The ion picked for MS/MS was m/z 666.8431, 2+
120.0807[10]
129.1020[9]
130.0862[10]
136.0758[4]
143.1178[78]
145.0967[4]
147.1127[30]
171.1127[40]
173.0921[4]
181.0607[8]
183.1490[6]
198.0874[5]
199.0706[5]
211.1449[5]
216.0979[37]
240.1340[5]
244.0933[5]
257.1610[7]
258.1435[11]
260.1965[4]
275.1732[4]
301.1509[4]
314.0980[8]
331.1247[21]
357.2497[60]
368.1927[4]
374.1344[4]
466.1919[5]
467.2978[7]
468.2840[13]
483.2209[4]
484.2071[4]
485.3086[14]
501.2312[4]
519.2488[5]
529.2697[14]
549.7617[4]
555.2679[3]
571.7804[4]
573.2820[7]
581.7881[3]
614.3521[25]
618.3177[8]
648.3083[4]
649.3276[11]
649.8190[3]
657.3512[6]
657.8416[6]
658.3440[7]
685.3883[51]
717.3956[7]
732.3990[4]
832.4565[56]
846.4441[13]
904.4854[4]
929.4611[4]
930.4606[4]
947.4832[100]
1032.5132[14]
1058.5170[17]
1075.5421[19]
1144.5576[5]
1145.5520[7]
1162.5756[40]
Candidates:
1. GLSQDFAEQPIK, 99%
Mass error: -0.4 ppm; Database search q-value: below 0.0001
Ions assigned: y1 = 147.1127, y2 = 260.1965, y3 = 357.2497, y4 = 485.3086, y5 = 614.3521, y6 = 685.3883, y7 = 832.4565, y8 = 947.4832, y9 = 1075.5421, y10 = 1162.5756, y10(2+) = 581.7881, b2 = 171.1127, b3 = 258.1435, b5 = 501.2312, y1-H2O = 129.1020, y1-NH3 = 130.0862, y4-H2O = 467.2978, y4-NH3 = 468.2840, y8-NH3 = 930.4606, y9-NH3 = 1058.5170, y9-H2O(2+) = 529.2697, y10-H2O = 1144.5576, y10-NH3 = 1145.5520, y10-NH3(2+) = 573.2820, b3-H2O = 240.1340, b4-H2O = 368.1927, b5-H2O = 483.2209, b5-NH3 = 484.2071, a2 = 143.1178, prec-H2O(2+) = 657.8416, internal PI-CO = 183.1490, internal SQ-H2O = 198.0874, internal PI = 211.1449, internal SQ = 216.0979, internal QD = 244.0933, internal SQD = 331.1247, imm. F = 120.0807, prec-H2O(2+) M+1 = 658.3440
Probably mixed in: TAQWEVVTENR, charge 2, m/z 666.83; its peaks: b2 = 173.0921, b3 = 301.1509, y4 = 519.2488, y5 = 618.3177, y8 = 1032.5132

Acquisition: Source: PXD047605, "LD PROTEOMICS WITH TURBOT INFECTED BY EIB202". The material is from Scophthalmus maximus. Liver homogenised in sucrose buffer, lipid droplets purified by ultracentrifugation and washing, proteins extracted; 4D label-free LC-MS/MS on Q Exactive HF. The sample: material: liver lipid droplets; time: 48 hours post-injection; treatment: PBS injection (control). Protease used: trypsin. Instrument used: Q Exactive HF. Fragmentation used: HCD.